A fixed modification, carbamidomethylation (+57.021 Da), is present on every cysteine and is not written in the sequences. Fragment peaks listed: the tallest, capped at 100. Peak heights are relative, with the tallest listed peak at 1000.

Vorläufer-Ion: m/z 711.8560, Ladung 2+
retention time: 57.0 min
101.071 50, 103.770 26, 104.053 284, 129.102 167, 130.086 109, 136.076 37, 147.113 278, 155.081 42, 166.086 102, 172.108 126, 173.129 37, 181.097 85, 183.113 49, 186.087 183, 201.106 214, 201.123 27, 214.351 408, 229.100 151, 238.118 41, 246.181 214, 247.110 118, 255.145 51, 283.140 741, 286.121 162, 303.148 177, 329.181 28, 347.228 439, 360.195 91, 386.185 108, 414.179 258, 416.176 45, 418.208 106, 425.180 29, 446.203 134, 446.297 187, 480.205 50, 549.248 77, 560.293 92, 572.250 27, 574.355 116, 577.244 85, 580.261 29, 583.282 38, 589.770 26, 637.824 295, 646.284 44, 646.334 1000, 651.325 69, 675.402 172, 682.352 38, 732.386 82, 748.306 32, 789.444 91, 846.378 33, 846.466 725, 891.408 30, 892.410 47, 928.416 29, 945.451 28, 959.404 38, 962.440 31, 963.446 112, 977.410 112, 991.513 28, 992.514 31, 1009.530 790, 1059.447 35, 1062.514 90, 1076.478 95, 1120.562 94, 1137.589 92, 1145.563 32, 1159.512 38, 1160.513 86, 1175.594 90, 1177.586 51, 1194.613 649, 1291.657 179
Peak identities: [(147.113, "y1 +K"), (246.181, "y2 +V"), (347.228, "y3 +T"), (446.297, "y4 +V"), (574.355, "y5 +Q"), (675.402, "y6 +T"), (789.444, "y7 +N"), (846.466, "y8 +G"), (1009.530, "y9 +Y"), (1137.589, "y10 +Q"), (1194.613, "y11 +G"), (1291.657, "y12 +P"), (646.334, "y12^2"), (229.100, "b2 +MP"), (286.121, "b3 +G"), (414.179, "b4 +Q"), (577.244, "b5 +Y"), (748.306, "b7 +GN"), (977.410, "b9 +TQ"), (1076.478, "b10 +V"), (129.102, "y1-18"), (130.086, "y1-17"), (991.513, "y9-18"), (1120.562, "y10-17"), (560.293, "y10-18^2"), (1177.586, "y11-17"), (637.824, "y12-17^2"), (959.404, "b9-18"), (1059.447, "b10-17"), (1159.512, "b11-18"), (201.106, "a2"), (386.185, "a4"), (549.248, "a5"), (155.081, "int(PG)"), (173.129, "int(VT-28)"), (183.113, "int(VT-18)"), (186.087, "int(GQ)"), (201.123, "int(VT)"), (283.140, "int(PGQ)"), (329.181, "int(TQV)"), (446.203, "int(PGQY)"), (101.071, "imm Q"), (104.053, "imm M"), (136.076, "imm Y"), (992.514, "y9-18 M+1")]
Sequences that fit:
#1 MPGQYGNTQVTVK [99%]
Modifications: none
Chemical formula: C61H99N17O20S
Monoisotopic mass: 1421.6973 Da
Order not shown by the fragments: none

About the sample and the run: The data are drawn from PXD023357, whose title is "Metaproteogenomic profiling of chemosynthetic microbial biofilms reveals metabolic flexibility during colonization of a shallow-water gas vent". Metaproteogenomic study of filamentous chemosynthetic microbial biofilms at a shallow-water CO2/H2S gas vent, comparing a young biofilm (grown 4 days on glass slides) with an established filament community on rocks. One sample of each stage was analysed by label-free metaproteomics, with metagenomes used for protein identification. Conditions of this sample: organism: microbial mat metagenome (Epsilon- and Gammaproteobacteria); material: filamentous microbial biofilm; setting: shallow-water marine gas vent, about 3 m depth; extract: total protein, Laemmli buffer and urea, in-gel trypsin digest; method: label-free nanoLC-MS/MS, C18, Q Exactive HF, data-dependent acquisition. For digestion, trypsin was used.